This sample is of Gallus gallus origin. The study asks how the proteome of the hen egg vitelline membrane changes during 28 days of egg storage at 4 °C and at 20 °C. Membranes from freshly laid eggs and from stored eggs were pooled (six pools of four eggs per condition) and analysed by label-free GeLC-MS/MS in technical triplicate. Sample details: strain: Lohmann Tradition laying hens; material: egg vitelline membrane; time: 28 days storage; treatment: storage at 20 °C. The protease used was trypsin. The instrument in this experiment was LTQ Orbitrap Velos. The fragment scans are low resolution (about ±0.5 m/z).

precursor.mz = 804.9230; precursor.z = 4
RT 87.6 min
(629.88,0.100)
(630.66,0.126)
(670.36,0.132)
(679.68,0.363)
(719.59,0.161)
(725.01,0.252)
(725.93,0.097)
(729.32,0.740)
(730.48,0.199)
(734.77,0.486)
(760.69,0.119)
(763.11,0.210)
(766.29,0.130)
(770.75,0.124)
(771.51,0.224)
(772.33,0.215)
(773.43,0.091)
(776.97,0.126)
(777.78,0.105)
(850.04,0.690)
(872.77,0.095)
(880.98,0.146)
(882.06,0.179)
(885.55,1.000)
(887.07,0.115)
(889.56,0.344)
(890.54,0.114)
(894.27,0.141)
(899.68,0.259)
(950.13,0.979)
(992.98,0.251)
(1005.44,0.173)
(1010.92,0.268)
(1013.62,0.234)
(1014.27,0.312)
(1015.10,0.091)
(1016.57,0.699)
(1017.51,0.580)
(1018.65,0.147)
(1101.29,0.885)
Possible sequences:
- AVAGSHPVAVQC(+71.04)QEAQLVVTVHRDLFGTGR - 40%
- something else - 60%
Neutral mass: 3215.663 Da
Peaks accounted for:
679.68 y12^2
719.59 b8
725.01 b14^2
760.69 b15^2
880.98 b17^2
889.56 b10
890.54 b10 13C
1013.62 y18^2
1016.57 y28^3